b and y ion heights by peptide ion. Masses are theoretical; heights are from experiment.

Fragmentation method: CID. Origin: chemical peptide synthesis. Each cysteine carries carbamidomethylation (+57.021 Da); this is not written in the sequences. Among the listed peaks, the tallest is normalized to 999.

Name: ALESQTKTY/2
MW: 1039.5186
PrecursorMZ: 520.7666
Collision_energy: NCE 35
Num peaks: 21
182.081 236 y1
185.128 128 b2
283.129 392 y2
314.171 67 b3
320.669 2 y5(2+)
364.185 3 y6(2+)
379.706 9 b7(2+)
401.203 43 b4
411.224 166 y3
428.706 67 y7(2+)
430.230 107 b8(2+)
485.248 26 y8(2+)
512.271 999 y4
529.262 51 b5
630.309 112 b6
640.330 60 y5
727.362 246 y6
758.404 395 b7
856.405 299 y7
859.452 531 b8
969.489 3 y8

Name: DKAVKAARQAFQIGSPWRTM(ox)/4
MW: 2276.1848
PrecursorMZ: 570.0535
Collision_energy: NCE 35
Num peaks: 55
166.053 7 y1
181.448 7 b5(3+)
205.127 2 b6(3+)
212.105 3 y3(2+)
244.129 26 b2
267.101 29 y2
305.144 6 y4(2+)
315.166 16 b3
323.526 6 b9(3+)
347.205 10 b10(3+)
396.228 31 b11(3+)
397.187 176 y6(2+)
414.235 37 b4
420.756 12 b8(2+)
423.202 77 y3
425.697 55 y7(2+)
482.239 57 y8(2+)
484.785 33 b9(2+)
495.616 372 b14(3+)
531.937 20 y13(3+)
542.330 396 b5
546.269 52 y9(2+)
556.978 190 b16(3+)
579.295 8 y15(3+)
593.838 73 b11(2+)
609.281 211 y4
613.367 42 b6
619.004 27 b17(3+)
619.803 37 y10(2+)
655.322 36 y11(2+)
657.867 999 b12(2+)
671.038 162 b18(3+)
684.404 42 b7
704.720 116 b19(3+)
706.334 852 y5
714.410 662 b13(2+)
719.351 20 y12(2+)
721.393 20 y19(3+)
742.920 354 b14(2+)
786.436 984 b15(2+)
793.366 149 y6
797.401 25 y13(2+)
840.505 5 b8
850.388 184 y7
868.438 4 y15(2+)
932.486 8 y16(2+)
963.472 32 y8
968.564 1 b9
1017.539 1 y18(2+)
1039.601 1 b10
1056.577 2 b19(2+)
1081.586 1 y19(2+)
1186.669 2 b11
1309.636 1 y11
1314.728 1 b12

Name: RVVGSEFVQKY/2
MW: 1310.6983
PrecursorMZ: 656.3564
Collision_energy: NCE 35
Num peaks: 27
250.153 1 b5(2+)
256.177 12 b2
310.176 183 y2
314.674 1 b6(2+)
355.245 29 b3
388.208 25 b7(2+)
407.211 1 y6(2+)
412.267 15 b4
438.235 89 y3
479.237 1 y8(2+)
499.299 33 b5
501.772 10 b9(2+)
528.772 3 y9(2+)
537.303 33 y4
565.819 66 b10(2+)
578.306 2 y10(2+)
628.341 249 b6
684.372 63 y5
775.410 371 b7
813.414 6 y6
874.478 769 b8
900.446 4 y7
957.468 16 y8
1002.537 999 b9
1056.536 10 y9
1130.632 39 b10
1155.604 10 y10

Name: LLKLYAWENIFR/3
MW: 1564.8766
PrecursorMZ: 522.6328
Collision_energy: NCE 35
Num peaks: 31
175.119 189 y1
178.139 20 b3(2+)
218.139 27 y3(2+)
227.175 221 b2
275.161 74 y4(2+)
316.213 41 b5(2+)
322.187 633 y2
355.270 84 b3
432.722 393 y6(2+)
435.271 375 y3
444.771 709 b7(2+)
468.240 288 y7(2+)
468.354 288 b4
509.292 828 b8(2+)
549.314 845 y4
566.313 197 b9(2+)
606.314 256 y9(2+)
622.856 245 b10(2+)
631.418 243 b5
670.362 999 y10(2+)
678.357 555 y5
696.390 96 b11(2+)
702.455 380 b6
726.904 273 y11(2+)
864.436 69 y6
888.534 155 b7
935.473 14 y7
1017.577 56 b8
1098.537 9 y8
1131.620 35 b9
1244.704 3 b10

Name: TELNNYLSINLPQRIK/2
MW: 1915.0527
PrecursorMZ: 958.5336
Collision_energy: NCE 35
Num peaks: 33
344.182 5 b3
416.298 175 y3
458.225 26 b4
491.314 3 y8(2+)
544.357 33 y4
572.267 33 b5
591.372 14 y10(2+)
641.409 999 y5
672.904 40 y11(2+)
729.925 63 y12(2+)
735.331 81 b6
754.493 253 y6
786.946 198 y13(2+)
828.939 47 b14(2+)
843.489 647 y14(2+)
848.415 48 b7
868.536 574 y7
885.481 51 b15(2+)
908.010 160 y15(2+)
981.620 236 y8
1048.531 34 b9
1068.652 708 y9
1162.574 53 b10
1181.736 438 y10
1275.658 282 b11
1344.800 215 y11
1372.711 8 b12
1458.843 91 y12
1500.769 170 b13
1572.886 47 y13
1656.870 32 b14
1685.970 12 y14
1769.954 66 b15

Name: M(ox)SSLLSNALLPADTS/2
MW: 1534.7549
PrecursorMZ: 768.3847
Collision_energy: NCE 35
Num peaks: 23
235.075 12 b2
322.107 9 b3
322.124 9 y3
393.162 1 y4
435.191 17 b4
490.214 300 y5
548.275 80 b5
603.298 132 y6
635.307 24 b6
716.383 20 y7
749.350 31 b7
787.420 7 y8
820.387 42 b8
901.463 15 y9
933.471 217 b9
988.495 65 y10
1046.555 999 b10
1101.579 31 y11
1143.608 11 b11
1214.645 54 b12
1214.663 54 y12
1301.695 6 y13
1329.672 2 b13